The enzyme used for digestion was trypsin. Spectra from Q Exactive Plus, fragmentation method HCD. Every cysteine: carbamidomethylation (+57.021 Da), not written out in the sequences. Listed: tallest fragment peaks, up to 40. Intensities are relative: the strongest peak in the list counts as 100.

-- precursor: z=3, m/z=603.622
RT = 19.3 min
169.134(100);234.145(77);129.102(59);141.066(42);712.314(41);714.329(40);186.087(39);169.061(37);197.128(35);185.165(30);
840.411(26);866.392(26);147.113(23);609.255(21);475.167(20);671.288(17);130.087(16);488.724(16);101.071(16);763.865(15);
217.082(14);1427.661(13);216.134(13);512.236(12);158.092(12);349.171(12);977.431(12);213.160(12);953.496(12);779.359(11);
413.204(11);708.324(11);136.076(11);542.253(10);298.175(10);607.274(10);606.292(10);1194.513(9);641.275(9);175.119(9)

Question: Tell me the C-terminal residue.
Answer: Lysine, i.e. K.

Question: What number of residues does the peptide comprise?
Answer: Its length is 16 residues.

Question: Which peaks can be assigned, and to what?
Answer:
147.113: y_1
234.145: y_2
349.171: y_3
512.236: y_4
641.275: y_5
712.314: y_6
840.411: y_7
953.496: y_8
606.292: y_10(2+)
1427.661: y_12
714.329: y_12(2+)
763.865: y_13(2+)
186.087: b_2
129.102: y_1-H2O
130.087: y_1-NH3
216.134: y_2-H2O
169.061: b_2-NH3
779.359: b_14-H2O(2+)
158.092: a_2
169.134: internal-PV-CO
197.128: internal-PV
217.082: internal-TD
298.175: internal-PVT
413.204: internal-PVTD
475.167: internal-TDEE
671.288: internal-PVTDEE
136.076: Y immonium

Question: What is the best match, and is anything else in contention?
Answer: ANPVTDEEIKAEYDSK
Confidence: secure

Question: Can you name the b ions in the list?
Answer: b2.

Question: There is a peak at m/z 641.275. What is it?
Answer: The ion at m/z 641.275 is y_5, corresponding to the last 5 residues (EYDSK), charge 1+.